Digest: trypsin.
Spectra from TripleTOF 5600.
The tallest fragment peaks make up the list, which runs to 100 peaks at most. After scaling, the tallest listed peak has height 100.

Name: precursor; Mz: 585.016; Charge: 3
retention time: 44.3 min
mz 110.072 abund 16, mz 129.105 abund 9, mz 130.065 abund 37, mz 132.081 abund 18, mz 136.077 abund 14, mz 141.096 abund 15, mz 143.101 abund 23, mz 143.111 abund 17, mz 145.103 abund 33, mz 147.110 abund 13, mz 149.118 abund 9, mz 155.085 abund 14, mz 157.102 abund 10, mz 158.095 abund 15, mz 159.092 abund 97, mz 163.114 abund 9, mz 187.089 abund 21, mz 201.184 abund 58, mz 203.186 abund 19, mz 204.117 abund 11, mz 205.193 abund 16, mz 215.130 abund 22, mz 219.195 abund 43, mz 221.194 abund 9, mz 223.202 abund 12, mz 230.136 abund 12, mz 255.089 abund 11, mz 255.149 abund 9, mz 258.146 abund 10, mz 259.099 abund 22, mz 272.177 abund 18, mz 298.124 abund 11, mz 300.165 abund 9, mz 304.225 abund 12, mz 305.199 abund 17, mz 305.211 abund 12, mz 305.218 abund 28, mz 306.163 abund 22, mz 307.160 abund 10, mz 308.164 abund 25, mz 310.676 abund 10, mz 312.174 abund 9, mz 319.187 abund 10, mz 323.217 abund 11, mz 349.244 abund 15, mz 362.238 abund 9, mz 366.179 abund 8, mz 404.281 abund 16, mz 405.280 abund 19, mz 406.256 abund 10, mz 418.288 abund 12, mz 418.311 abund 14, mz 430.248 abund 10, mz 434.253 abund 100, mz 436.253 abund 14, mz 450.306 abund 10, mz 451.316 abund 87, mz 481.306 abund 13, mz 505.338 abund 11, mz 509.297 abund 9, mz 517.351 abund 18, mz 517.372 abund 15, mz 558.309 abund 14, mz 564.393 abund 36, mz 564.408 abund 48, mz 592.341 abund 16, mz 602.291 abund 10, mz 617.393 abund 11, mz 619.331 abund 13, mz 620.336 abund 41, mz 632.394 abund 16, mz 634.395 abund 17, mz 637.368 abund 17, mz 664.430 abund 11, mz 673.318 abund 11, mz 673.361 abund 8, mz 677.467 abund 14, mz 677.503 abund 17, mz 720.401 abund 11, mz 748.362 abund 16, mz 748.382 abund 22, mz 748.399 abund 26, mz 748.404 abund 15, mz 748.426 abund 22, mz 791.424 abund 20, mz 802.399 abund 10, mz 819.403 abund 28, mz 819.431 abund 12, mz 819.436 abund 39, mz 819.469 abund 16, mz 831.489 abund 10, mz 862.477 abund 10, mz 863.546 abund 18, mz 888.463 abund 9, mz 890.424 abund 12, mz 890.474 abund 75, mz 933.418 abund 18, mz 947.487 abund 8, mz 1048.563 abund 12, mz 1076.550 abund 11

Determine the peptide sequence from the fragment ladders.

The neutral mass of the precursor (m/z 585.016, 3+) is 1752.026 Da.

From a start of one proton (1.007), the b ions read from the N-terminal end:
b1 434.253: +433.246 = E with the terminal +304.21
b2 620.336: +186.083 = W
b3 748.399: +128.063 = Q
b4 819.431: +71.032 = A
b5 890.474: +71.043 = A
b6 1076.550: +186.076 = W
From: last b ion; to: whole peptide (MH+ - H2O); difference: 658.47 = a gap, left open

That gives (+304.21)-EWQAAW[gap 658.47]; these steps do not settle the rest.

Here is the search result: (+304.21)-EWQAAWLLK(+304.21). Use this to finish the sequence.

LLK(+304.21) weighs 658.468, for the gap of 658.47.
The whole peptide comes to 1752.018 Da, against 1752.026 measured.

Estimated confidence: 99%
Interpreted peaks: 434.253: b(1); 159.092: immonium W; 451.316: y(1); 890.474: b(5); 564.408: y(2); 620.336: b(2); 748.399: b(3); 592.341: a(2); 305.211: cleaved tag; 819.431: b(4); 1076.550: b(6); 720.401: a(3); 406.256: a(1); 802.399: b(4)-NH3; 862.477: a(5)